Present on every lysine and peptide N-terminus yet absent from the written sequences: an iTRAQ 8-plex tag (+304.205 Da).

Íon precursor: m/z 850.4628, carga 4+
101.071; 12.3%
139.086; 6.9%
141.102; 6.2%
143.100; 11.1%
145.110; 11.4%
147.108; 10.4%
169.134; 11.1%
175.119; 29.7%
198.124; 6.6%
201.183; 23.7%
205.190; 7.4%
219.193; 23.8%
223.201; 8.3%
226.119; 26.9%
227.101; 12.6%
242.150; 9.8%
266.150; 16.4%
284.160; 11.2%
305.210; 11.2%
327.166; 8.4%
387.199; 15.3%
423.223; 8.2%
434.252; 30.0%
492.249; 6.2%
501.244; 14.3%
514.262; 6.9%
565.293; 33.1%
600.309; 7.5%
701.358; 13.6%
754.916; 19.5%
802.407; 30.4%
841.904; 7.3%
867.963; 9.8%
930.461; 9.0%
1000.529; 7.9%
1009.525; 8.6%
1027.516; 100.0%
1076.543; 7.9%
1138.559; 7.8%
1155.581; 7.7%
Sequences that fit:
* EMPQSAQKPEPVSILQPQTTVNPDR, 99%
Modified residues: only the fixed ones | Cleavages seen: 14 of 24
Fragment ions:
101.071 → imm(Q)
175.119 → y1
198.124 → internal-PQ-CO
226.119 → internal-PQ
227.101 → internal-PE
242.150 → internal-LQ
266.150 → internal-PVS-H2O
284.160 → internal-PVS
327.166 → internal-PQT
387.199 → y3
423.223 → internal-PEPV
434.252 → b1
501.244 → y4
514.262 → y9^2+
565.293 → b2
600.309 → y5
701.358 → y6
754.916 → b8^2+
802.407 → y7
867.963 → b10^2+
930.461 → y8
1000.529 → b13-H2O^2+
1009.525 → y9-H2O
1027.516 → y9
1076.543 → b7
1138.559 → y10-NH3
1155.581 → y10

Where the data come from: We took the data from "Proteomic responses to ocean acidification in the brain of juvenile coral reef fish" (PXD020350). The sample was sourced from Acanthochromis polyacanthus. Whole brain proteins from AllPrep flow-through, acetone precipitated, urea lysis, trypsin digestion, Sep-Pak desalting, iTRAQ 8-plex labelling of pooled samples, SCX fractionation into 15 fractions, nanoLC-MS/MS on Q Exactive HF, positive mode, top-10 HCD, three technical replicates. Experimental condition: material: whole brain; time: juvenile, 5 weeks old; extract: protein, tryptic peptides, SCX fractionated; mixed channels: control and elevated CO2 (short-term, long-term, inter-generational) for sensitive and tolerant parental phenotypes. Protease: trypsin. The data come from Q Exactive HF.